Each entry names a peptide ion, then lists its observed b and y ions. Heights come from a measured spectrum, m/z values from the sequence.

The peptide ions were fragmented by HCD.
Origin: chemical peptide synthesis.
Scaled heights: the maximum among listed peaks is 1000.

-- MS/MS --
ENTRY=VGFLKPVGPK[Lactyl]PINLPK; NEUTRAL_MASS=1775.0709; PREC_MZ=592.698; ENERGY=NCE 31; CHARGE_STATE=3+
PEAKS
147.1128,"185" (y1)
157.0972,"279" (b2)
244.1656,"587" (y2)
273.1759,"42" (b5++)
304.1656,"265" (b3)
341.2183,"283" (y6++)
357.2496,"62" (y3)
417.2496,"84" (b4)
471.2926,"150" (y4)
489.8028,"202" (y8++)
518.3135,"107" (y9++)
545.3446,"101" (b5)
584.3766,"47" (y5)
616.3741,"114" (y11++)
642.3973,"48" (b6)
653.4001,"13" (b12++)
680.4216,"632" (y12++)
681.4294,"1000" (y6)
710.4216,"36" (b13++)
736.9636,"52" (y13++)
741.4658,"55" (b7)
798.4872,"185" (b8)
815.4900,"33" (b15++)
839.0085,"448" (y15++)
881.5455,"31" (y7)
978.5983,"22" (y8)
1035.6198,"60" (y9)
1095.6561,"39" (b10)
1231.7408,"376" (y11)

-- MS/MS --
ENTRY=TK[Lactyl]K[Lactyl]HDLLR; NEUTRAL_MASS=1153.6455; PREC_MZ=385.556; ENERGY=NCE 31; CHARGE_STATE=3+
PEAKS
175.1190,"349" (y1)
201.1472,"2" (y3++)
258.6606,"9" (y4++)
288.2030,"209" (y2)
302.1711,"119" (b2)
320.1767,"83" (b4++)
327.1901,"320" (y5++)
377.6901,"90" (b5++)
401.2871,"455" (y3)
427.2481,"1000" (y6++)
434.2322,"12" (b6++)
516.3140,"532" (y4)
527.3062,"747" (y7++)
653.3729,"340" (y5)
754.3730,"43" (b5)
853.4890,"40" (y6)
867.4570,"6" (b6)

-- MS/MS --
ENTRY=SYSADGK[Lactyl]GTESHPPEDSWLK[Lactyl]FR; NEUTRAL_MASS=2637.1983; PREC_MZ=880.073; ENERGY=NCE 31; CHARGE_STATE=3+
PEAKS
175.1190,"597" (y1)
251.1026,"622" (b2)
318.1974,"74" (y4++)
322.1874,"69" (y2)
338.1347,"170" (b3)
522.3035,"80" (y3)
524.1987,"111" (b5)
578.2437,"11" (b11++)
581.2202,"87" (b6)
625.3142,"37" (y9++)
635.3875,"57" (y4)
673.8406,"419" (y10++)
742.3701,"72" (y11++)
785.8860,"57" (y12++)
821.4669,"58" (y5)
850.4073,"165" (y13++)
900.9312,"76" (y14++)
908.4988,"188" (y6)
929.4420,"472" (y15++)
939.4054,"11" (b9)
1002.4163,"18" (b18++)
1023.5258,"60" (y7)
1029.5000,"260" (y16++)
1058.0107,"272" (y17++)
1115.5242,"341" (y18++)
1151.0427,"54" (y19++)
1152.5684,"9" (y8)
1155.4800,"27" (b11)
1194.5587,"532" (y20++)
1232.5507,"12" (b21++)
1249.6212,"68" (y9)
1346.6740,"1000" (y10)
1483.7328,"67" (y11)

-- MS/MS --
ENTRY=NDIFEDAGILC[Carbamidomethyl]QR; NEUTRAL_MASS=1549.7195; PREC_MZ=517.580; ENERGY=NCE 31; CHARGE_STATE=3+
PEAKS
175.1190,"618" (y1)
232.1077,"187" (y3++)
288.6497,"109" (y4++)
303.1775,"162" (y2)
343.1612,"367" (b3)
463.2082,"783" (y3)
490.2296,"72" (b4)
576.2922,"1000" (y4)
689.3763,"71" (y5)
734.2991,"80" (b6)
746.3978,"283" (y6)
817.4349,"83" (y7)
862.3577,"51" (b8)
932.4619,"84" (y8)
975.4418,"20" (b9)
1061.5044,"24" (y9)

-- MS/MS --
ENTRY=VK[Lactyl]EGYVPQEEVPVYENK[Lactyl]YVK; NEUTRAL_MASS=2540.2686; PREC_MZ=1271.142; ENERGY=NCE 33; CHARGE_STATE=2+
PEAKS
147.1128,"34" (y1)
300.1918,"456" (b2)
409.2445,"46" (y3)
429.2344,"259" (b3)
486.2558,"156" (b4)
609.3607,"77" (y4)
649.3192,"257" (b5)
723.4036,"166" (y5)
748.3876,"125" (b6)
852.4462,"110" (y6)
897.4514,"34" (y14++)
1015.5095,"225" (y7)
1211.6306,"1000" (y9)
1310.6991,"143" (y10)
1439.7417,"62" (y11)
1568.7843,"75" (y12)
1793.8956,"644" (y14)
1892.9640,"37" (y15)

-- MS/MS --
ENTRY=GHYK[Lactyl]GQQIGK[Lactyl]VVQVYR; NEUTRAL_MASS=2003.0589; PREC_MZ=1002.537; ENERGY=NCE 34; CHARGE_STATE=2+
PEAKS
175.1190,"175" (y1)
195.0876,"1000" (b2)
338.1823,"156" (y2)
358.1510,"589" (b3)
437.2507,"96" (y3)
558.2671,"244" (b4)
565.3093,"160" (y4)
615.2885,"86" (b5)
664.3777,"196" (y5)
743.3471,"100" (b6)
763.4461,"176" (y6)
871.4057,"127" (b7)
963.5622,"76" (y7)
974.0260,"27" (y15++)
984.4897,"60" (b8)
1020.5837,"590" (y8)
1041.5112,"29" (b9)
1133.6677,"247" (y9)
1241.6273,"66" (b10)
1261.7263,"214" (y10)
1340.6957,"31" (b11)
1389.7849,"127" (y11)
1439.7642,"32" (b12)
1446.8064,"643" (y12)
1646.9225,"333" (y13)
1809.9857,"215" (y14)

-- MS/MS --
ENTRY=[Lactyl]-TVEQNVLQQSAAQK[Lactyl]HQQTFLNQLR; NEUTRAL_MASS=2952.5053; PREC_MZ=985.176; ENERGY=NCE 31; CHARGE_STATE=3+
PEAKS
174.0761,"14" (b1)
175.1190,"96" (y1)
273.1445,"74" (b2)
288.2030,"28" (y2)
402.1871,"118" (b3)
416.2616,"28" (y3)
530.2457,"54" (b4)
530.3045,"52" (y4)
574.3146,"6" (y9++)
642.8440,"69" (y10++)
643.3886,"25" (y5)
644.2886,"112" (b5)
742.9020,"27" (y11++)
743.3570,"122" (b6)
790.4570,"43" (y6)
806.9313,"20" (y12++)
835.4232,"7" (b14++)
842.4499,"56" (y13++)
856.4411,"16" (b7)
877.9684,"7" (y14++)
891.5047,"38" (y7)
921.4845,"58" (y15++)
985.5137,"1000" (y16++)
1019.5632,"50" (y8)
1032.0112,"9" (b17++)
1049.5431,"24" (y17++)
1106.0851,"176" (y18++)
1147.6218,"86" (y9)
1155.6193,"17" (y19++)
1199.5902,"8" (b10)
1212.6407,"75" (y20++)
1276.6700,"12" (y21++)
1284.6808,"49" (y10)
1333.6621,"12" (b22++)
1341.1913,"11" (y22++)
1341.6644,"11" (b12)
1484.7969,"26" (y11)
1612.8555,"7" (y12)
1683.8926,"10" (y13)
1754.9297,"15" (y14)
1841.9617,"14" (y15)

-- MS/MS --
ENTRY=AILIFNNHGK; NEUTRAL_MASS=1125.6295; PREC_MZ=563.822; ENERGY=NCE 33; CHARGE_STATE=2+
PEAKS
147.1128,"143" (y1)
185.1284,"801" (b2)
204.1343,"121" (y2)
298.2125,"399" (b3)
341.1932,"193" (y3)
358.6774,"70" (y6++)
411.2966,"27" (b4)
415.2194,"53" (y7++)
455.2361,"138" (y4)
471.7614,"131" (y8++)
569.2791,"226" (y5)
716.3475,"1000" (y6)
829.4315,"640" (y7)
942.5156,"560" (y8)

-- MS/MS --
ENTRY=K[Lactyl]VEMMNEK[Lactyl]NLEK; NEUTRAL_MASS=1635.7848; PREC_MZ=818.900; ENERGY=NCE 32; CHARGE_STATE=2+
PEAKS
147.1128,"308" (y1)
276.1554,"131" (y2)
300.1918,"918" (b2)
389.2395,"164" (y3)
403.1828,"31" (b6++)
416.7242,"34" (y6++)
429.2344,"1000" (b3)
503.2824,"265" (y4)
560.2748,"94" (b4)
703.3985,"349" (y5)
805.3583,"54" (b6)
832.4411,"809" (y6)
934.4009,"24" (b7)
946.4840,"498" (y7)
1077.5245,"248" (y8)
1134.5170,"66" (b8)
1208.5649,"343" (y9)
1337.6075,"620" (y10)
1436.6760,"177" (y11)